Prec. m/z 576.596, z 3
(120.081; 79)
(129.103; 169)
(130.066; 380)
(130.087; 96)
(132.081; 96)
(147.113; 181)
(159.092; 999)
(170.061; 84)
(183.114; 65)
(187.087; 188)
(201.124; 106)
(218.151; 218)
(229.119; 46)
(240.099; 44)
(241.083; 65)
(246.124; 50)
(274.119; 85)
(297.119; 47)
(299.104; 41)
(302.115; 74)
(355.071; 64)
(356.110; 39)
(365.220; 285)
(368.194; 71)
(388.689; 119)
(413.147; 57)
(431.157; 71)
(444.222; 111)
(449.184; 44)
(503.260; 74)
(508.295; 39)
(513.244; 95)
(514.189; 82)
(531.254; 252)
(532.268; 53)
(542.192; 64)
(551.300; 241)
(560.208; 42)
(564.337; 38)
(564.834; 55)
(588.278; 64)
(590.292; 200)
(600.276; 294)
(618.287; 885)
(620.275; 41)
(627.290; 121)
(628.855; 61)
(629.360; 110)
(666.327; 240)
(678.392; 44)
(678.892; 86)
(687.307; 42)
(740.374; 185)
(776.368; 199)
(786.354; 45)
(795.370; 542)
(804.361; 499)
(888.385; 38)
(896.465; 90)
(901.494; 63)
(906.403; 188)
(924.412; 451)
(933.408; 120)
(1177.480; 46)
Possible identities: {"N(deam)RTASSWEEDWFAK": "confident, 99%"}
Calculated mass: 1726.7587 Da
Cleavages seen: 10 of 13
Source protein: Carbohydrate sulfotransferase 12 (CHST12, Q9NRB3)
Measured neutral mass: 1726.766 Da
Order not fixed by the main ion series: N1-A4
Peak assignments:
120.081 → imm. F
129.103 → y1-H2O
130.087 → y1-NH3
147.113 → y1
159.092 → imm. W
183.114 → y3++
201.124 → y2-NH3
218.151 → y2
246.124 → internal-SW-CO
274.119 → internal-SW
302.115 → internal-DW
365.220 → y3
413.147 → internal-EDW-H2O
431.157 → internal-EDW
444.222 → b4
449.184 → internal-DWF
503.260 → a5
513.244 → b5-H2O
531.254 → b5
551.300 → y4
590.292 → a6
600.276 → b6-H2O
618.287 → b6
666.327 → y5
776.368 → a7
786.354 → b7-H2O
795.370 → y6
804.361 → b7
906.403 → y7-H2O
924.412 → y7
933.408 → b8
1177.480 → b10

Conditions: The sample comes from Homo sapiens. The digest was prepared with trypsin. Peptide fragmentation: HCD.